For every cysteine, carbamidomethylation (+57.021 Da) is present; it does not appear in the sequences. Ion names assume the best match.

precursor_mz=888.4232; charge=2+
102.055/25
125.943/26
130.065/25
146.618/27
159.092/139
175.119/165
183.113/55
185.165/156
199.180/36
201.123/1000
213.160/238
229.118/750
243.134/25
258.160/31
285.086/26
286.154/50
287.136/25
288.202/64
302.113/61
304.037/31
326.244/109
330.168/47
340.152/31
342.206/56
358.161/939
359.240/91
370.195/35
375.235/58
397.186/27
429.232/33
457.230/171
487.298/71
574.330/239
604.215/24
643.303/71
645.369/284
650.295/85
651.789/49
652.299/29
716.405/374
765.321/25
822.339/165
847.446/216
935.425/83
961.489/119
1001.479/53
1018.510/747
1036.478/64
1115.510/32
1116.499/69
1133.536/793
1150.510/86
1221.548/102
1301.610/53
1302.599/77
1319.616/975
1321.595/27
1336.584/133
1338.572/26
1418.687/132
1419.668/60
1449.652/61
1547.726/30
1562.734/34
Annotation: [(175.119, "y1 +R"), (288.202, "y2 +L"), (359.240, "y3 +A"), (487.298, "y4 +Q"), (574.330, "y5 +S"), (645.369, "y6 +A"), (716.405, "y7 +A"), (847.446, "y8 +M"), (961.489, "y9 +N"), (1018.510, "y10 +G"), (1133.536, "y11 +D"), (1319.616, "y12 +W"), (1418.687, "y13 +V"), (1547.726, "y14 +E"), (229.118, "b2 +DI"), (358.161, "b3 +E"), (457.230, "b4 +V"), (643.303, "b5 +W"), (1001.479, "y10-NH3"), (1301.610, "y12-H2O"), (1302.599, "y12-NH3"), (340.152, "b3-H2O"), (201.123, "a2"), (330.168, "a3"), (429.232, "a4"), (243.134, "int. IE"), (258.160, "int. VW-CO"), (286.154, "int. VW"), (287.136, "int. ASQ"), (302.113, "int. WD"), (102.055, "Imm-E"), (159.092, "Imm-W")]
Best hit: DIEVWDGNMAASQALR, 0.99
Formula: C75H118N22O26S
Calculated monoisotopic mass: 1774.8308 Da
Explained intensity: 79%
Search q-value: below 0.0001
Protein: Pyruvate flavodoxin oxidoreductase subunit alpha (porA, A0AAI8MHN1)
Stretches of unproven order: D1-I2
Likely also present: IVLLDANTLGDCDLSR, 2+, precursor 887.95. Ions: b2 213.160, b3 326.244, y3 375.235, y5 650.295, y6 765.321, y7 822.339, y8 935.425, y9 1036.478, y10 1150.510, y11 1221.548, y12 1336.584

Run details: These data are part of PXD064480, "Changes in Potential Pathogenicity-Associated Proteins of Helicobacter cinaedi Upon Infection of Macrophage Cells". Sample: Helicobacter cinaedi CCUG 18818 = ATCC BAA-847. Proteolytic enzyme: trypsin. Acquisition was done on Q Exactive HF.